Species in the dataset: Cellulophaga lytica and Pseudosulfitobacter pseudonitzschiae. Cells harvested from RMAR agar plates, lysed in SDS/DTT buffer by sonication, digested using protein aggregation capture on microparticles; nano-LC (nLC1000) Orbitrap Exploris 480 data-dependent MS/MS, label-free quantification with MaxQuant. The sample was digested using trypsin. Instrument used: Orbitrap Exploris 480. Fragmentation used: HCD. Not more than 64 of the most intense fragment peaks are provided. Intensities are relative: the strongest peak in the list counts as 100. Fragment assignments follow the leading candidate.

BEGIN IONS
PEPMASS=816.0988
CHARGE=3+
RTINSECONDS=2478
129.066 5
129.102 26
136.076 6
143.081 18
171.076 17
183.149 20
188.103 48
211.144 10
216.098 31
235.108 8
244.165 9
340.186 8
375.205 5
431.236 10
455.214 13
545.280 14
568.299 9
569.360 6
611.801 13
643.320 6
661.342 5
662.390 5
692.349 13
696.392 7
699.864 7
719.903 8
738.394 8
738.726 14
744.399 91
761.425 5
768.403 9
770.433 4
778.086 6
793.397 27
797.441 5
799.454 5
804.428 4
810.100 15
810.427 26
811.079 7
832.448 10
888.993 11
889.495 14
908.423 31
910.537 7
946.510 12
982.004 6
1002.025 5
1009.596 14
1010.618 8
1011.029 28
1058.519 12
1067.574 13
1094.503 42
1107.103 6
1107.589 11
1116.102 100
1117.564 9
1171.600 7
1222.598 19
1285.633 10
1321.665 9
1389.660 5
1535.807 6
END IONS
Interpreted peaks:
internal-GA: 129.066
internal-AA: 143.081
internal-PI-CO: 183.149
a2: 188.103
internal-PI: 211.144
b2: 216.098
internal-PIE: 340.186
y5: 431.236
internal-PIED: 455.214
y6: 545.280
internal-PIEDL: 568.299
y11^2: 611.801
y12^2: 661.342
y7: 692.349
internal-PIEDLK: 696.392
y20^3: 744.399
b13-NH3^2: 761.425
y14^2: 768.403
y21^3: 778.086
y8: 793.397
parent-H2O^3: 810.100
parent-NH3^3: 810.427
y15^2: 832.448
y16^2: 888.993
y16^2 isotope: 889.495
y9: 908.423
y17^2: 946.510
y18-H2O^2: 1002.025
y18^2: 1011.029
y19^2: 1067.574
y10: 1094.503
y20^2: 1116.102
y11: 1222.598
y12: 1321.665
y14: 1535.807
Likeliest peptide: NTPIEDLKTLVKWDTFNGAAGR
How sure: very high, 99%
Mods: none
Theoretical neutral mass: 2445.2652 Da
Precursor error: +3.8 ppm
Matched intensity: 74%
Backbone bonds with an ion: 16 of 21
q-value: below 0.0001